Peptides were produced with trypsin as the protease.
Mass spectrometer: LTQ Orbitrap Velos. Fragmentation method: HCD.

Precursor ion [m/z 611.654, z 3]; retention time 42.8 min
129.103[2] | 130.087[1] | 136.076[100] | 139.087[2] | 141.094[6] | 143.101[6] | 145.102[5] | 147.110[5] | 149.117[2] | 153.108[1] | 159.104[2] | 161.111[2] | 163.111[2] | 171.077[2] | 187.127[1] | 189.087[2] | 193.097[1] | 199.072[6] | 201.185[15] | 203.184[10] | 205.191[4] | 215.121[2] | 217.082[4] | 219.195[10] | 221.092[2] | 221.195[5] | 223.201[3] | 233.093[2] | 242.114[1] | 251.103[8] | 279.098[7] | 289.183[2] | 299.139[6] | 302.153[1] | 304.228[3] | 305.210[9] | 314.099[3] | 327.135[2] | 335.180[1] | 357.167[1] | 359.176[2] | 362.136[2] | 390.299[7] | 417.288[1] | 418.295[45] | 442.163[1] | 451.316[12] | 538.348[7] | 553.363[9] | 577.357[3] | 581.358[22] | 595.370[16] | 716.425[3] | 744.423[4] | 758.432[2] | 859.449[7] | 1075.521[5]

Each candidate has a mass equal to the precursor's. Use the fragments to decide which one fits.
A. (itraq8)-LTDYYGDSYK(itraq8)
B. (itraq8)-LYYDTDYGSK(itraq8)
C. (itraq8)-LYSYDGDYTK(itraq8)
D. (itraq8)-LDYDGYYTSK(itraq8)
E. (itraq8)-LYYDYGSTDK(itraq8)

B ((itraq8)-LYYDTDYGSK(itraq8)). Matched ions (b and y): 2 for A, 9 for B, 3 for C, 3 for D and 5 for E.

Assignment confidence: 99%
Annotated peaks:
- 136.076: imm. Y
- 418.295: b1
- 581.358: b2
- 595.370: y3
- 451.316: y1
- 305.210: cleaved tag
- 553.363: a2
- 251.103: internal YD-CO
- 538.348: y2
- 279.098: internal YD
- 859.449: b4
- 390.299: a1
- 199.072: internal DT-H2O
- 299.139: internal YY-CO
- 1075.521: b6
- 217.082: internal DT
- 744.423: b3
- 716.425: a3
- 577.357: y3-H2O
- 758.432: y4
- 189.087: internal DT-CO
- 289.183: y3-H2O^2
- 221.092: internal YG
- 327.135: internal YY
- 442.163: internal YYD
- 193.097: internal YG-CO